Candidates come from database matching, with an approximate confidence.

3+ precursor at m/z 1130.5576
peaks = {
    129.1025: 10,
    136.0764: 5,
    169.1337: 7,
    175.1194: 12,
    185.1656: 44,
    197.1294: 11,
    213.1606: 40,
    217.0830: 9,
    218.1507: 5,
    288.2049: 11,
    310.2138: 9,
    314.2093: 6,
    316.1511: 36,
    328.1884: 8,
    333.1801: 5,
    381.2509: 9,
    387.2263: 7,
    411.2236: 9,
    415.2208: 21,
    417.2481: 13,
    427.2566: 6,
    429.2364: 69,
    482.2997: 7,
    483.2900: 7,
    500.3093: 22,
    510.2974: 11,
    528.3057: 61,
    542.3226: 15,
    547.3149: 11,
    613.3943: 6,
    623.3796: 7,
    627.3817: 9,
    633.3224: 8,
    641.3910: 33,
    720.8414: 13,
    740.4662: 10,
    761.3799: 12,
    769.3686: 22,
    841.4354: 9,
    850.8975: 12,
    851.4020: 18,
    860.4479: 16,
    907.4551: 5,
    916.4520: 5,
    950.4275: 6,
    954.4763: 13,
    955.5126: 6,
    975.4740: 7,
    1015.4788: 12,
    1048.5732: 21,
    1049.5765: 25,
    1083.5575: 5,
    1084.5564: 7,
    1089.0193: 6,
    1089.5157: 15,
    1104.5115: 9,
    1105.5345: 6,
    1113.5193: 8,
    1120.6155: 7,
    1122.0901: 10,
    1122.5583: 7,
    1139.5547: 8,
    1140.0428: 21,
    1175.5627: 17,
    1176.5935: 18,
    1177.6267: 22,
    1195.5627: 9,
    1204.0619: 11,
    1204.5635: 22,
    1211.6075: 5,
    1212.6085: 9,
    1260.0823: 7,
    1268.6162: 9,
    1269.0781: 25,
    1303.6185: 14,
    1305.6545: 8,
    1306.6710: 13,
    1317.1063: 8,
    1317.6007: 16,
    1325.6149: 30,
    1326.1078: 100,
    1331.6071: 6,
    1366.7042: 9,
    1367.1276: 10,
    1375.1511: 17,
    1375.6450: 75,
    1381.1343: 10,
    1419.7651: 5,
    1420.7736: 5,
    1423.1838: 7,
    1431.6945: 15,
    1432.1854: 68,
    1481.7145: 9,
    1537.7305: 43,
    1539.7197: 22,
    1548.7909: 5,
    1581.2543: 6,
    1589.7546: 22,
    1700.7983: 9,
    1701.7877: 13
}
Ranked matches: {"IVTDVLVNEETFSEIYPHQAEDVQTDEIR": "99%"}
Error: +5.9 ppm; Explained intensity: 53%; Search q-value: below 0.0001; Protein's organism: Nitratidesulfovibrio vulgaris; Observed mass: 3388.651 Da
Fragment ions:
y1	175.1194
y2	288.2049
y3	417.2481
y5	633.3224
y6	761.3799
y7	860.4479
y8	975.4740
y9	1104.5115
y10	1175.5627
y11	1303.6185
y12²⁺	720.8414
y13	1537.7305
y13²⁺	769.3686
y14	1700.7983
y14²⁺	850.8975
y15²⁺	907.4551
y17²⁺	1015.4788
y18²⁺	1089.0193
y19²⁺	1139.5547
y20²⁺	1204.0619
y22²⁺	1325.6149
y23²⁺	1375.1511
y24²⁺	1431.6945
b2	213.1606
b3	314.2093
b4	429.2364
b5	528.3057
b6	641.3910
b7	740.4662
y20-NH3²⁺	1195.5627
y21-NH3²⁺	1260.0823
y22-NH3²⁺	1317.1063
y24-NH3²⁺	1423.1838
b4-H2O	411.2236
b5-H2O	510.2974
b6-H2O	623.3796
a2	185.1656
a5	500.3093
a6	613.3943
int. TD	217.0830
int. VTD	316.1511
int. DVL	328.1884
int. VTDV	415.2208
int. DVLV	427.2566
imm Y	136.0764
y14²⁺ 13C	851.4020
y20²⁺ 13C	1204.5635
y22-NH3²⁺ 13C	1317.6007
y14 13C	1701.7877

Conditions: The study's record names Nitratidesulfovibrio vulgaris str. Hildenborough and Methanococcus maripaludis S2. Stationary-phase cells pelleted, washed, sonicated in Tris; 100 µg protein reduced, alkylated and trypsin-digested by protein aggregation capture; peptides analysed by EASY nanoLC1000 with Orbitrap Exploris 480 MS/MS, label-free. The sample: material: whole cells; medium: CCMA medium, anaerobic, 37 °C; time: stationary phase. Proteins were subjected to digestion with trypsin. Fragmentation was carried out by HCD, with Orbitrap Exploris 480 as the instrument.